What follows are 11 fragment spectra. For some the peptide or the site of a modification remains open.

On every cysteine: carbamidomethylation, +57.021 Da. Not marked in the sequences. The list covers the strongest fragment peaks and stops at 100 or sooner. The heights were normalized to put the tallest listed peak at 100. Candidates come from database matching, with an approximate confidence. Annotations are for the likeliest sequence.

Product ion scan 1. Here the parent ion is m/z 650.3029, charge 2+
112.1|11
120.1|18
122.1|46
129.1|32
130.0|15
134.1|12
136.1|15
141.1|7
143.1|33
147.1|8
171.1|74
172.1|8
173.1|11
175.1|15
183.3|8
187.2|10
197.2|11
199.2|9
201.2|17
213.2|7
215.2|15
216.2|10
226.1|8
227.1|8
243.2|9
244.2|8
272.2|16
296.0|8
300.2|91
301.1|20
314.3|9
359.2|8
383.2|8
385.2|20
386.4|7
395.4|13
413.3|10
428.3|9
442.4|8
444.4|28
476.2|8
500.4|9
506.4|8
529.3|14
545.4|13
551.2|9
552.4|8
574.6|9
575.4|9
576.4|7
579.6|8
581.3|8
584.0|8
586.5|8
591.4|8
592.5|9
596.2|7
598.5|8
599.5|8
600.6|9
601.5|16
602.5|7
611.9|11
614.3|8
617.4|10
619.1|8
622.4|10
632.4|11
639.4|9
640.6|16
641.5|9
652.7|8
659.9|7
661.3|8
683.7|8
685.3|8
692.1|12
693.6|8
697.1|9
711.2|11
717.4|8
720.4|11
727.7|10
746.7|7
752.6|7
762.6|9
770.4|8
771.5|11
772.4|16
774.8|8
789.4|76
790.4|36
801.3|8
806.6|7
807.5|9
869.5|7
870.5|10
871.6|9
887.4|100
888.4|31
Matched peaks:
  147.1 y1
  529.3 y4
  887.4 y7
  444.4 y7(2+)
  171.1 b2
  300.2 b3
  413.3 b4
  771.5 b7
  129.1 y1-H2O
  243.2 y2-H2O
  545.4 y5-H3PO4
  772.4 y6-H2O
  789.4 y7-H3PO4
  869.5 y7-H2O
  639.4 b6-H2O
  143.1 a2
  272.2 a3
  385.2 a4
  601.5 precursor-H3PO4(2+)
  120.1 Imm-F
  888.4 y7+i
Proposed peptide: VAEIPFNS(ph)TNK
Estimated confidence: about even, 55%
Alternative assignments: VAEIPFNST(ph)NK (about even, 40%)

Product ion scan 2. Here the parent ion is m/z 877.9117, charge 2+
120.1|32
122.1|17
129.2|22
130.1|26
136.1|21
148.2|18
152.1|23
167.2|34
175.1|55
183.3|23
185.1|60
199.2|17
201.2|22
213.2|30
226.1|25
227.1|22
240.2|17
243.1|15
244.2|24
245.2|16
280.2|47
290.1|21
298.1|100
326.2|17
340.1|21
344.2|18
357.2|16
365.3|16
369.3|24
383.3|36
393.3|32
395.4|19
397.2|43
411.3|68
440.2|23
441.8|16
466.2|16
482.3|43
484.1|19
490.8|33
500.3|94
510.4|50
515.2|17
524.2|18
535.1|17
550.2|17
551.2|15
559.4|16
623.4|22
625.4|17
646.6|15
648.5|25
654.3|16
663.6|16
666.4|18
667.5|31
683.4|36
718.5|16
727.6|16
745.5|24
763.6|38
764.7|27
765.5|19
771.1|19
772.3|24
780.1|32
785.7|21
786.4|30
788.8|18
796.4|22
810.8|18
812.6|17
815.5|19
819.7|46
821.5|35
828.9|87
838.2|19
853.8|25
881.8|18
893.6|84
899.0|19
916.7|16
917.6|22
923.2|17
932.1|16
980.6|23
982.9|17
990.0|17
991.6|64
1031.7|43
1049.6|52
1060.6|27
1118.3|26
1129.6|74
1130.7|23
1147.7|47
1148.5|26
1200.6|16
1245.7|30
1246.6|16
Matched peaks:
  175.1 y1
  290.1 y2
  500.3 y4
  667.5 y5
  991.6 y8
  623.4 y10(2+)
  821.5 y14(2+)
  298.1 b3
  411.3 b4
  510.4 b5
  683.4 y6-H3PO4
  796.4 y7-H3PO4
  893.6 y8-H3PO4
  280.2 b3-H2O
  393.3 b4-H2O
  666.4 b7-H3PO4
  183.3 a2
  383.3 a4
  482.3 a5 or y4-H2O
  828.9 precursor-H3PO4(2+)
Proposed peptide: IPSIVSS(ph)PLNS(ph)PLDR
Estimated confidence: more likely than not, 70%
Alternative assignments: IPSIVS(ph)SPLNS(ph)PLDR (less likely, 30%)

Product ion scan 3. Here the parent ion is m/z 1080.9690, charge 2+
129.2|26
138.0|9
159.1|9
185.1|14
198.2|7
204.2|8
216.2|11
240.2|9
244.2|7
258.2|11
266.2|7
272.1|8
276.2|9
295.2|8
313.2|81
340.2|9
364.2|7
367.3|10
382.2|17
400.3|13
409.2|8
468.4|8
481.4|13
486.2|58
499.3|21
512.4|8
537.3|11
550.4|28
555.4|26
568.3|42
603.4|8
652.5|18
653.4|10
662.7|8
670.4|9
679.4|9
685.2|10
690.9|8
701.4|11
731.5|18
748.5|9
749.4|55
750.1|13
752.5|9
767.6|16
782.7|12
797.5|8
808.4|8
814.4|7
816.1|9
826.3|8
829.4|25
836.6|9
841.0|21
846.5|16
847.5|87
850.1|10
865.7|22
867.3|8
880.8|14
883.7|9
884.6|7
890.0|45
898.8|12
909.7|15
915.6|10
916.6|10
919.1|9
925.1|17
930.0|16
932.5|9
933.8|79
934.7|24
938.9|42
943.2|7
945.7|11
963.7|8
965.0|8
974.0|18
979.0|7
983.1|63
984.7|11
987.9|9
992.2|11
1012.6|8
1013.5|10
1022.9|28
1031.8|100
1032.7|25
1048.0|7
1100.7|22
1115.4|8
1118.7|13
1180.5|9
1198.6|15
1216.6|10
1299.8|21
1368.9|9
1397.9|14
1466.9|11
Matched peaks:
  276.2 y2
  486.2 y4
  847.5 y7
  1198.6 y10
  748.5 y13(2+)
  987.9 y17(2+)
  499.3 b5
  963.7 b9
  129.2 y1-H2O
  258.2 y2-H2O
  468.4 y4-H2O
  555.4 y5-H3PO4
  652.5 y6-H3PO4
  749.4 y7-H3PO4
  836.6 y8-H3PO4
  1013.5 y9-H2O
  1100.7 y10-H3PO4
  1180.5 y10-H2O
  690.9 y12-H2O(2+)
  938.9 y17-H3PO4(2+)
  979.0 y17-H2O(2+)
  266.2 b3-H2O
  481.4 b5-H2O
  568.3 b6-H3PO4
  752.5 b8-H3PO4
  865.7 b9-H3PO4
  1216.6 b12-H3PO4
  159.1 a2
Proposed peptide: VSPSKS(ph)PSLS(ph)PSPPS(ph)PLEK
Estimated confidence: highly likely, 95%
Chemical formula: C85H144N21O38P3 | Theoretical neutral mass: 2159.9194 Da

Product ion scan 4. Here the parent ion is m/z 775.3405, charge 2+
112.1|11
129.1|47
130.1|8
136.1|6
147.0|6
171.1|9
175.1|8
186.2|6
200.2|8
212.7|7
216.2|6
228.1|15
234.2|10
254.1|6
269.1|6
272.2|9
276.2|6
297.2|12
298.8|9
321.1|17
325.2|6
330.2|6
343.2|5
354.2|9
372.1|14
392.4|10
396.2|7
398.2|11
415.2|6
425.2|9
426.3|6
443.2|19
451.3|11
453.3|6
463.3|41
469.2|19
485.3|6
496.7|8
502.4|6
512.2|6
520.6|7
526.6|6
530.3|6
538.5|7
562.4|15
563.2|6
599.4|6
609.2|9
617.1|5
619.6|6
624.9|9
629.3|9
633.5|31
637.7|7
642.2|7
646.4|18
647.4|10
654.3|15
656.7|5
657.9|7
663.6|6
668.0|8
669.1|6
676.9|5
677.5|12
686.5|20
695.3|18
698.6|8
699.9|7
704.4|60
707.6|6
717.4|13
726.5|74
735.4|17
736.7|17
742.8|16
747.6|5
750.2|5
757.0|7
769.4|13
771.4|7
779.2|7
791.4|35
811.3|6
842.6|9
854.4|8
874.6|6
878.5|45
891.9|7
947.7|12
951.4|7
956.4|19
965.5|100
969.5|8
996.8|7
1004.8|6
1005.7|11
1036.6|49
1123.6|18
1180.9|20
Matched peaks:
  147.0 y1
  234.2 y2
  321.1 y3
  392.4 y4
  463.3 y5
  562.4 y6
  633.5 y7
  704.4 y8
  791.4 y9
  878.5 y10
  965.5 y11
  1036.6 y12
  1123.6 y13
  269.1 b2
  129.1 y1-H2O
  216.2 y2-H2O
  686.5 y8-H2O
  171.1 b2-H3PO4
  272.2 b3-H3PO4
  654.3 b7-H2O
  726.5 precursor-H3PO4(2+)
  563.2 y6+i
Proposed peptide: TS(ph)TGSASSSAAVAASSK
Estimated confidence: more likely than not, 75%
Alternative assignments: T(ph)STGSASSSAAVAASSK (less likely, 20%)

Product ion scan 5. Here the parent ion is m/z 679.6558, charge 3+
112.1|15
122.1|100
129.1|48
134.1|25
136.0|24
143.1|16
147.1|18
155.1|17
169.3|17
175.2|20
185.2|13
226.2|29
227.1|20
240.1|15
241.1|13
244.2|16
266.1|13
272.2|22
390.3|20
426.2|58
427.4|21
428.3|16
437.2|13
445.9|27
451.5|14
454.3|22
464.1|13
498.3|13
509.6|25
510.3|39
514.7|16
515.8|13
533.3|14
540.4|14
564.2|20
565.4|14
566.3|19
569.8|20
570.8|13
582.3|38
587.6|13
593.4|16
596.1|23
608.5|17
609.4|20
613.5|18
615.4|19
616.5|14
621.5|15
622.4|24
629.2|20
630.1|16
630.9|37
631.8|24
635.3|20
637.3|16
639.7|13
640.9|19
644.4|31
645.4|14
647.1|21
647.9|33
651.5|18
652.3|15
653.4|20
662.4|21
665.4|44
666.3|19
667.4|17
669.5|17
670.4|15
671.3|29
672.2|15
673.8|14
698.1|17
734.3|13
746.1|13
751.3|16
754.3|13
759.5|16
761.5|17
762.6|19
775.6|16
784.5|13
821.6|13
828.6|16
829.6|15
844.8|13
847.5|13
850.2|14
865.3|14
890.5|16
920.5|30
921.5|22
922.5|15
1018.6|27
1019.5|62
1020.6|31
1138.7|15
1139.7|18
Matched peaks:
  175.2 y1
  426.2 y4
  593.4 y5
  921.5 y9
  1018.6 y10
  454.3 b4
  665.4 b7
  890.5 b9
  445.9 b9(2+)
  1019.5 b10
  587.6 b12(2+)
  582.3 y6-H3PO4
  662.4 y6-H2O
  653.4 y7-H3PO4
  734.3 y7-NH3
  847.5 y8-NH3
  920.5 y10-H3PO4
  533.3 b5-H2O
  129.1 a1
  226.2 a2
  647.1 precursor-H3PO4(3+)
  427.4 y4+i
  666.3 b7+i
  922.5 y9+i
  1020.6 b10+i
Proposed peptide: RPAEPGGPQEPGLASS(ph)PPGR
Estimated confidence: highly likely, 95%
Chemical formula: C83H134N27O31P | Theoretical neutral mass: 2035.9477 Da

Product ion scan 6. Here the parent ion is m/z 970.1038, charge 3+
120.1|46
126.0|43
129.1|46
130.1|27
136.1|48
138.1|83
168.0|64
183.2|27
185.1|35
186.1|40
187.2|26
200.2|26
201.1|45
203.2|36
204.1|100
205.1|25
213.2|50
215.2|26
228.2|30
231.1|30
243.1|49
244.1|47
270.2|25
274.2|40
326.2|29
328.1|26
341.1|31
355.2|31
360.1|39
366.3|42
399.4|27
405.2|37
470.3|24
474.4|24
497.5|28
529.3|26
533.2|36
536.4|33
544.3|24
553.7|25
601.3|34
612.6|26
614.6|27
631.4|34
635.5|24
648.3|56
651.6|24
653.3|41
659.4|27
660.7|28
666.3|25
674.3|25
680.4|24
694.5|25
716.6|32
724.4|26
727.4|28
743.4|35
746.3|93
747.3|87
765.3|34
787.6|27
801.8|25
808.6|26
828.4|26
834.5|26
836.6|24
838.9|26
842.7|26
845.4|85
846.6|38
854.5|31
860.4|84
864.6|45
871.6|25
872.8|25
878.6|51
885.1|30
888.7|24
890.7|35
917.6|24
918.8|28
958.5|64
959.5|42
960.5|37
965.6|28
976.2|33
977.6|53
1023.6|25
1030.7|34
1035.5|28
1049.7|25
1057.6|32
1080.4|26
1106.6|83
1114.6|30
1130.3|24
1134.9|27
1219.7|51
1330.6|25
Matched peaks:
  631.4 y5
  746.3 y6
  845.4 y7
  958.5 y8
  1057.6 y9
  529.3 y9(2+)
  1330.6 y12
  680.4 b7
  864.6 b9
  977.6 b10
  1106.6 b11
  1219.7 b12
  976.2 b19(2+)
  203.2 y2-H3PO4
  405.2 y4-H3PO4
  533.2 y5-H3PO4
  648.3 y6-H3PO4
  860.4 y8-H3PO4
  1134.9 y21-H3PO4(2+)
  204.1 a3
  836.6 a9 or y15-H2O(2+)
  917.6 b18-H2O(2+) or y17-H3PO4(2+)
  1030.7 y10-H3PO4 or y19-H3PO4(2+)
  959.5 y8+i
Proposed peptide: GSSPDVHALLEITEESDAVLVDKSDS(ph)D
Estimated confidence: highly likely, 90%
Alternative assignments: GSSPDVHALLEITEESDAVLVDKS(ph)DSD (less likely, 5%)
Chemical formula: C118H191N30O53P | Theoretical neutral mass: 2907.2910 Da

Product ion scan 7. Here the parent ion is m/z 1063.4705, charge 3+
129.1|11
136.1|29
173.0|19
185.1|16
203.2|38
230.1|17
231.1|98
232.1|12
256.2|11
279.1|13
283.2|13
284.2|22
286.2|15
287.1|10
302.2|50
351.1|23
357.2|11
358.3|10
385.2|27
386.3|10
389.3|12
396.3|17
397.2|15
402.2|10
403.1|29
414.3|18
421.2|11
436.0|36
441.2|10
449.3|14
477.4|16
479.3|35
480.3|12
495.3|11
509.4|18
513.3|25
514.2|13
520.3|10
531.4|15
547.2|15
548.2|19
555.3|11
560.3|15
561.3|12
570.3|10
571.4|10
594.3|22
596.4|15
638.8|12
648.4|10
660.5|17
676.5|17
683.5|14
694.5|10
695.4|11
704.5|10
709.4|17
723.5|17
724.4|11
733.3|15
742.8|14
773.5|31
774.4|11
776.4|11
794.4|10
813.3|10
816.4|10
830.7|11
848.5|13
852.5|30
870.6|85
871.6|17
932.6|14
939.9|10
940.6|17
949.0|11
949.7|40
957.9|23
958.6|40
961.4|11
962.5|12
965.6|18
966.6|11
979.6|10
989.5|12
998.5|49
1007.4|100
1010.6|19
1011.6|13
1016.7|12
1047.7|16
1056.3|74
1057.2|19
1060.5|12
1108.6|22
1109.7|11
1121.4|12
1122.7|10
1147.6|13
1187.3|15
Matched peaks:
  351.1 y3
  479.3 y4
  594.3 y5
  852.5 y7
  965.6 y8
  1007.4 y18(2+)
  1056.3 y19(2+)
  1187.3 y21(2+)
  231.1 b2
  302.2 b3
  403.1 b4
  816.4 b8
  1121.4 y10-H3PO4
  958.6 y18-H3PO4(2+)
  998.5 y18-H2O(2+)
  284.2 b3-H2O
  513.3 b5-H2O
  570.3 b6-H2O
  961.4 b9-H2O
  1060.5 b10-H2O
  203.2 a2
  1147.6 a11
  136.1 Imm-Y
  480.3 y4+i
  966.6 y8+i
Proposed peptide: TEATQGLDYVPSAGTIS(ph)PTSS(ph)LEEDKGFK
Estimated confidence: about even, 40%
Alternative assignments: TEATQGLDYVPSAGTIS(ph)PTS(ph)SLEEDKGFK (about even, 40%); something unlisted (less likely, 20%)

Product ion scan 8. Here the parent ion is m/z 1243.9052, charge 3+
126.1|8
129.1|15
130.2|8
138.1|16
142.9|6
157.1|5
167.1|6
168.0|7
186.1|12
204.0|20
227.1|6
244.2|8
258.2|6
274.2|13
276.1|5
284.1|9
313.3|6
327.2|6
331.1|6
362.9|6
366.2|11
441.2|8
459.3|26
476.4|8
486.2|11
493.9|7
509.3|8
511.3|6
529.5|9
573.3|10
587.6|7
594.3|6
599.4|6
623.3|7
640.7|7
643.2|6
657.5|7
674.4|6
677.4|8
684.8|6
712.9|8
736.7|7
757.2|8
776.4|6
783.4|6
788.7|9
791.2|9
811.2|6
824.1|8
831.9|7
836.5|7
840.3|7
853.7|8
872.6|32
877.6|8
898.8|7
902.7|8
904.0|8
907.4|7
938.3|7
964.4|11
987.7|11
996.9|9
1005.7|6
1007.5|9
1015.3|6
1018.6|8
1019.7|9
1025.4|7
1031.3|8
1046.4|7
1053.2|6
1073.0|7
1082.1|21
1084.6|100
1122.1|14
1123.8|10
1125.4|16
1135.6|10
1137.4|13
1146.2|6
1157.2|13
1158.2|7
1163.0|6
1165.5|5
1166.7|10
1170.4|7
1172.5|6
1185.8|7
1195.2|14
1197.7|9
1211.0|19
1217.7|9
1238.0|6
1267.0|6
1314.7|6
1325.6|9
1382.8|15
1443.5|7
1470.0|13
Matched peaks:
  204.0 y2
  459.3 y5
  573.3 y6
  674.4 y7
  872.6 y9
  987.7 y10
  1084.6 y11
  1197.7 y12
  599.4 y12(2+)
  1325.6 y13
  1382.8 y14
  1470.0 y15
  877.6 b7
  1135.6 b9
  1123.8 b31(3+)
  129.1 y1-H2O
  657.5 y7-NH3
  274.2 b2-H2O
  904.0 b16-H3PO4(2+)
  1122.1 b20-H2O(2+)
  1019.7 b28(3+) or y21-H2O(2+)
Proposed peptide: KYTLENKEEGS(ph)LSDTEADAVSGQLPDPTTNPSAGK
Estimated confidence: less likely, 35%
Alternative assignments: KYTLENKEEGSLS(ph)DTEADAVSGQLPDPTTNPSAGK (less likely, 30%); KYT(ph)LENKEEGSLSDTEADAVSGQLPDPTTNPSAGK (less likely, 20%); KYTLENKEEGSLSDT(ph)EADAVSGQLPDPTTNPSAGK (less likely, 10%)

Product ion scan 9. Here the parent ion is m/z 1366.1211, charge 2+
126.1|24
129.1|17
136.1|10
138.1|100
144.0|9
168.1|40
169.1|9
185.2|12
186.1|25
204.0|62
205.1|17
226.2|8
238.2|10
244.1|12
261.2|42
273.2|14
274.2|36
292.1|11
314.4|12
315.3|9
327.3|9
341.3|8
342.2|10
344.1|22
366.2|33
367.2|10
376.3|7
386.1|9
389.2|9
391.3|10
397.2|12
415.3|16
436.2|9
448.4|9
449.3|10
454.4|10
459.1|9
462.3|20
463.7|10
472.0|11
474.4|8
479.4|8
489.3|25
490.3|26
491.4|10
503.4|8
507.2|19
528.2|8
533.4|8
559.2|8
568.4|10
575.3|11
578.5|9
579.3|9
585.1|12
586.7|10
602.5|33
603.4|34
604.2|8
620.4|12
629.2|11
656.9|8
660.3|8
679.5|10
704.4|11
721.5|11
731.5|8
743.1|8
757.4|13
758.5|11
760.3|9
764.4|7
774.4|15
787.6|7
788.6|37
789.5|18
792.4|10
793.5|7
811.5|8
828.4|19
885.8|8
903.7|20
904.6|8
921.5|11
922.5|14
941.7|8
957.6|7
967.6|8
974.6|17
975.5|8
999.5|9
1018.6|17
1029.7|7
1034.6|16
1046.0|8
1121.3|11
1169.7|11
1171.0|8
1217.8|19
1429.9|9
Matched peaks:
  261.2 y2
  376.3 y3
  602.5 y5
  731.5 y6
  788.6 y7
  903.7 y8
  974.6 y9
  1217.8 y12
  1429.9 y14
  273.2 b3
  344.1 b4
  507.2 b5
  620.4 b6
  721.5 b7
  792.4 b8
  921.5 b9
  1034.6 b10
  129.1 y1-H2O
  957.6 y9-NH3
  327.3 b4-NH3
  490.3 b5-NH3
  603.4 b6-NH3
  704.4 b7-NH3
  774.4 b8-H2O
  764.4 a8
  489.3 y4 or b5-H2O
  136.1 Imm-Y
  491.4 b5-NH3+i
  604.2 b6-NH3+i
  789.5 y7+i
  975.5 y9+i
Proposed peptide: TGNAYLTAELST(ph)PDGSVADGEILDNK
Estimated confidence: more likely than not, 80%
Alternative assignments: TGNAYLTAELS(ph)TPDGSVADGEILDNK (less likely, 15%)

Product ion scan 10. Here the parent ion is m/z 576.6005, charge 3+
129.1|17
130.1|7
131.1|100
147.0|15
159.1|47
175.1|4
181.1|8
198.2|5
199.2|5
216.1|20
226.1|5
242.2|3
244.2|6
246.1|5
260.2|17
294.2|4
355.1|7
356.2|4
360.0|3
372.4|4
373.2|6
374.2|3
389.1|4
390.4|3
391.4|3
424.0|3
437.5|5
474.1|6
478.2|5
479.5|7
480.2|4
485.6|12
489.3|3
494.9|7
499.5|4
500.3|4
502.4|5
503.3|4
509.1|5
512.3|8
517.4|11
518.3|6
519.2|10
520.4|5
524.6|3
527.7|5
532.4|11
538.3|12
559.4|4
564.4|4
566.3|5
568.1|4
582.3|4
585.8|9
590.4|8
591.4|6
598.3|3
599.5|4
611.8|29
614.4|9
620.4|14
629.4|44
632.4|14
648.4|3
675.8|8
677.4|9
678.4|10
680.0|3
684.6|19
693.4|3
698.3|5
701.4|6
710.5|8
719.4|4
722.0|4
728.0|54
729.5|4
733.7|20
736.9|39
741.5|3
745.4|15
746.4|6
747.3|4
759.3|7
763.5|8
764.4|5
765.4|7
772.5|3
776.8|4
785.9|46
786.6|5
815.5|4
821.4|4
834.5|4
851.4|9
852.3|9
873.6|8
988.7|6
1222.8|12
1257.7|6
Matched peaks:
  519.2 y4
  260.2 y4(2+)
  590.4 y5
  677.4 y6
  851.4 y8
  566.3 b5
  629.4 y12-H2O(2+)
  355.1 b4-H3PO4
  517.4 b10-H2O(2+)
  147.0 a2
  538.3 a5
Proposed peptide: SST(ph)PLPTISSSAENTR
Estimated confidence: less likely, 35%
Alternative assignments: SSTPLPT(ph)ISSSAENTR (less likely, 30%); SS(ph)TPLPTISSSAENTR (less likely, 15%); S(ph)STPLPTISSSAENTR (less likely, 15%)

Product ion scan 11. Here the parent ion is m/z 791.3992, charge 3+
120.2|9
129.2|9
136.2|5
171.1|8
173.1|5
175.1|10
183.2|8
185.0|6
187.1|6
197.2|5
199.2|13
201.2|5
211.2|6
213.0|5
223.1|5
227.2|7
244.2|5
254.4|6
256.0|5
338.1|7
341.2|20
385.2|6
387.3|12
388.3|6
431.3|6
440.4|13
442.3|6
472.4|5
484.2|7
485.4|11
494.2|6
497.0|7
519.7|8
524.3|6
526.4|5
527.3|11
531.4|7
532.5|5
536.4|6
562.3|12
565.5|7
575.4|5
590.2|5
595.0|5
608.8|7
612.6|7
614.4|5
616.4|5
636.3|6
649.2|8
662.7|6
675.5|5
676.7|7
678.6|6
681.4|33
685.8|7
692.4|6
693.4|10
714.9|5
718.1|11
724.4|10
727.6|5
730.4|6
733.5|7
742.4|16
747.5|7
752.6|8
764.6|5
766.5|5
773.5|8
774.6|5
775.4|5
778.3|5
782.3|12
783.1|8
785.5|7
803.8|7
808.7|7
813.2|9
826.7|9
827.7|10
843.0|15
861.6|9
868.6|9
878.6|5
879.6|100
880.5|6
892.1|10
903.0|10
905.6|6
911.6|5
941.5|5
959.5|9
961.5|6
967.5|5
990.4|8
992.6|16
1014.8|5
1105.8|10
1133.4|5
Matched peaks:
  175.1 y1
  485.4 y5
  681.4 y7
  341.2 y7(2+)
  782.3 y8
  879.6 y9
  440.4 y9(2+)
  992.6 y10
  1105.8 y11
  742.4 y14(2+)
  387.3 b4
  861.6 y9-H2O
  527.3 b6-H2O
  959.5 b12-H3PO4
  244.2 a3
  880.5 y9+i
Proposed peptide: ASLDSAGGSGSS(ph)PILLPTPVVGGPR
Estimated confidence: about even, 50%
Alternative assignments: ASLDS(ph)AGGSGSSPILLPTPVVGGPR (less likely, 20%); ASLDSAGGS(ph)GSSPILLPTPVVGGPR (less likely, 10%); AS(ph)LDSAGGSGSSPILLPTPVVGGPR (less likely, 10%)

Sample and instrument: This sample is of Homo sapiens origin. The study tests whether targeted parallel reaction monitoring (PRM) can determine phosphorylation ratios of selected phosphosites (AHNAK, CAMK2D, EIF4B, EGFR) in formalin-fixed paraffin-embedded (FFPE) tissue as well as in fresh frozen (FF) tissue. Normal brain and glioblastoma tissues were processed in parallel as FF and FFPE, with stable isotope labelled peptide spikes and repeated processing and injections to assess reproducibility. Run on Orbitrap Fusion Lumos. Fragments were measured at unit resolution, so match them within 0.5 m/z.